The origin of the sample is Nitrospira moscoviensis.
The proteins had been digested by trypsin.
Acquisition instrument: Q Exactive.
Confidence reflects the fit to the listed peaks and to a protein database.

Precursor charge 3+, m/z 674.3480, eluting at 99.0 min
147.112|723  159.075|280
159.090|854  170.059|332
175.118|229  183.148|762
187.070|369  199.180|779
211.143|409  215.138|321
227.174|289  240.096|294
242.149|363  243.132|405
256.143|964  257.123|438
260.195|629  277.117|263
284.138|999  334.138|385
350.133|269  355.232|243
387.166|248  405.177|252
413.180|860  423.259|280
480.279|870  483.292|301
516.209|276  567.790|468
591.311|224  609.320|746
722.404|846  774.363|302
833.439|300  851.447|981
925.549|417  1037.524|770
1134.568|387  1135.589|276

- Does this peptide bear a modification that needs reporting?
  The answer is no.

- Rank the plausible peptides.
  LIQQFEGAPWEIEGYLK, firm, 99%

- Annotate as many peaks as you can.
  int PW (284.138) | y7 (851.447) | int PW-CO (256.143) | y4 (480.279) | int PWE (413.180) | immonium W (159.090) | y6 (722.404) | a2 (199.180) | y8 (1037.524) | y5 (609.320) | y1 (147.112) | y2 (260.195) | y9++ (567.790) | int QQ (257.123) | int EI (243.132) | y9 (1134.568) | int FEG (334.138) | int EG (187.070) | int IQ (242.149) | int EI-CO (215.138) | b4 (483.292) | y7-H2O (833.439) | b2 (227.174) | int EG-CO (159.075) | y3 (423.259) | int EGY (350.133) | int FE (277.117) | int QFE (405.177) | int QFE-H2O (387.166) | b3 (355.232) | y5-H2O (591.311)

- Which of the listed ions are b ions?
  b2, b3 and b4.